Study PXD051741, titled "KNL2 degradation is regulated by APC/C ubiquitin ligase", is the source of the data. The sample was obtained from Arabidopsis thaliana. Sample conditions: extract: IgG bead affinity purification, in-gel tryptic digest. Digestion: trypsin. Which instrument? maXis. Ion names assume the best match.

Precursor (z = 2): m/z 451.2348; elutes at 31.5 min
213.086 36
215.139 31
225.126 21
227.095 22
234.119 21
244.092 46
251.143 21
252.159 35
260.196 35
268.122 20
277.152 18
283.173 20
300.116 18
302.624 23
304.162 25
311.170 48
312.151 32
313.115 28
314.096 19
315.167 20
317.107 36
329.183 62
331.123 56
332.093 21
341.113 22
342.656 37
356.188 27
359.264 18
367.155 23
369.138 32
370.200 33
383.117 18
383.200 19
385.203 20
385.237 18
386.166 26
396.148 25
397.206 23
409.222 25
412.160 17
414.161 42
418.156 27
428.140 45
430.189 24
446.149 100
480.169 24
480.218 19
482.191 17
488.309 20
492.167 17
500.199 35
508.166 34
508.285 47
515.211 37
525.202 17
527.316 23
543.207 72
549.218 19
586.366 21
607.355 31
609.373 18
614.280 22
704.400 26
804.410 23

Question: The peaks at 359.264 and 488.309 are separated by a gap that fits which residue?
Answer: gap=129.045; residue=glutamate (E); residue mass=129.043

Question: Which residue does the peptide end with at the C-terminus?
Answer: Lysine, written K.

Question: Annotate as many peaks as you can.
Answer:
ion	m/z
b2	213.086
y2	260.196
b3	300.116
y3	359.264
a4	386.166
b4-H2O	396.148
b4	414.161
y4	488.309
a5	515.211
b5-H2O	525.202
b5	543.207
y7	804.410

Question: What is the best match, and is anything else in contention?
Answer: PDSNEVLK, secure, 98%